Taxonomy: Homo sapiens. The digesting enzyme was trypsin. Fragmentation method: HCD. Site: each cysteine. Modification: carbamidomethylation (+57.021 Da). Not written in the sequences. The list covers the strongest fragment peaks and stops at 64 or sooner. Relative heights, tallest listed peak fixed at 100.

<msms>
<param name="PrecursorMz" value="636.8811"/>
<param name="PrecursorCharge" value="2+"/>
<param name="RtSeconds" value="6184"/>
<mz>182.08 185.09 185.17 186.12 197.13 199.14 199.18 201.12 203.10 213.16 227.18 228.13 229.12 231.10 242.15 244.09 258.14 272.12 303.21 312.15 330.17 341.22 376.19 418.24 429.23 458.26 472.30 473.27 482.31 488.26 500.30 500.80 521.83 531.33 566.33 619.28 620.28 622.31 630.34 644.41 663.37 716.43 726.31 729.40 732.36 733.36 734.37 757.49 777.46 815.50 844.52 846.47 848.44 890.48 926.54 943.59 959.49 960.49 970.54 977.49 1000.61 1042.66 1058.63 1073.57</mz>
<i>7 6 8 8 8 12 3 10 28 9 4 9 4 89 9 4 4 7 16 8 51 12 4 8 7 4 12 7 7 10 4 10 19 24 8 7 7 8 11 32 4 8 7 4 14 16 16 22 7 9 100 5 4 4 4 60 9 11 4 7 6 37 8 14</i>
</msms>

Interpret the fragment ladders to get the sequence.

Precursor neutral mass is 1271.748 Da (m/z 636.8811, charge state 2+).

y fragments, read from the C-terminus, starting with one water and one proton (19.018):
y2 303.21: +284.19 = maybe K + R; order not shown
y3 418.24: +115.03 = D
y4 531.33: +113.09 = L/I
y5 644.41: +113.08 = L/I
y6 757.49: +113.08 = L/I
y7 844.52: +87.03 = S
y8 943.59: +99.07 = V
y9 1042.66: +99.07 = V
Between the last y ion and the whole peptide (MH+): 230.09 = maybe E + T, or M + V; order not shown

b ions in order from the N-terminus, measured from a proton (1.007):
b2 231.10: +230.09 = maybe E + T, or M + V; order not shown
b3 330.17: +99.07 = V
b4 429.23: +99.06 = V
b ion 970.54: +541.31 = a gap, left open
MH+ minus water minus the last b ion: 284.20 = maybe K + R; order not shown

Sequence with mass gaps: {230.09}VVSLLLD{284.19}. Any L could be I.

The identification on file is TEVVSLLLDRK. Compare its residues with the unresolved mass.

230.09: TE, 230.090 by calculation
284.19: RK, 284.196 by calculation
Total: 1271.745 Da calculated, 1271.748 Da from the precursor.

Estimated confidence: 0.99
Peaks accounted for: internal-VV (199.14), internal-LL-CO (199.18), internal-SL (201.12), a2 (203.10), internal-LL (227.18), internal-EV (229.12), b2 (231.10), y2 (303.21), b3-H2O (312.15), b3 (330.17), y3 (418.24), b4 (429.23), y8++ (472.30), y9++ (521.83), y4 (531.33), y5 (644.41), y6 (757.49), y7 (844.52), y8 (943.59), b9 (970.54), y9 (1042.66)